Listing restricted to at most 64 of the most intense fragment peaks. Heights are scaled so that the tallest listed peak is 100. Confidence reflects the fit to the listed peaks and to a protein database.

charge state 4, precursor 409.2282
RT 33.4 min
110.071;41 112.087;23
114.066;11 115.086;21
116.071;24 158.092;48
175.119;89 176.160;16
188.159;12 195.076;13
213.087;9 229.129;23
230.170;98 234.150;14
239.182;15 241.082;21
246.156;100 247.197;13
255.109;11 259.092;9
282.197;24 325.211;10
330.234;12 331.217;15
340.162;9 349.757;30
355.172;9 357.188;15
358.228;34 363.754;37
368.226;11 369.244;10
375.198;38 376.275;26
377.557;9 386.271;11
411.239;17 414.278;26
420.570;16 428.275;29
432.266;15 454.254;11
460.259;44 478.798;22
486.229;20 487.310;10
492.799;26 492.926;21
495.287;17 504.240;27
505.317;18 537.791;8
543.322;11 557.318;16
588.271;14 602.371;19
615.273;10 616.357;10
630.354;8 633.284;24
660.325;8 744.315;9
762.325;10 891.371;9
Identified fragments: 246.16 (y2), 230.17 (cleaved tag), 175.12 (y1), 158.09 (y1-NH3), 375.20 (y3), 363.75 (b2-NH3²⁺), 428.28 (b3-NH3²⁺), 504.24 (y4), 492.80 (b4-NH3²⁺), 633.28 (y5), 229.13 (y2-NH3), 112.09 (immonium R-NH3), 241.08 (int. EE-H2O), 486.23 (y4-H2O), 557.32 (b5-NH3²⁺), 420.57 (b6³⁺), 357.19 (y3-H2O), 386.27 (b1), 762.33 (y6), 615.27 (y5-H2O), 487.31 (int. K[+229.1629]E), 891.37 (y7), 744.32 (y6-H2O), 377.56 (b5³⁺), 259.09 (int. EE), 630.35 (b6²⁺)
Sequences that fit:
1. [+229.1629]-RK[+229.1629]EEEEEAR (prob. 0.99)
PTMs: a TMT 6/10/11-plex tag on the N-terminus and a TMT 6/10/11-plex tag on K2
Elemental formula: C62[13C]8H118N18[15N]2O24
Precursor mass error: +0.0 ppm
Cleavages seen: 8 of 8
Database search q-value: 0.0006
Source protein: Espin (ESPN, B1AK53)
Residues: 774-782
Species: Homo sapiens
Neutral mass: 1632.884 Da

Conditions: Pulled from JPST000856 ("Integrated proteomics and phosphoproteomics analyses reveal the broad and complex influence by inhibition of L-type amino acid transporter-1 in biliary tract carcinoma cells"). Source species: Homo sapiens. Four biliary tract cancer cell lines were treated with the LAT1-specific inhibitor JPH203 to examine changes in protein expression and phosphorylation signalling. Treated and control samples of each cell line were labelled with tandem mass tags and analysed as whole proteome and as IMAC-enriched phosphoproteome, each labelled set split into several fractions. Experimental condition: strain: KKU-213; material: biliary tract cancer cells; extract: whole proteome. Enzymatic digestion was performed using trypsin. Data were collected on Q Exactive.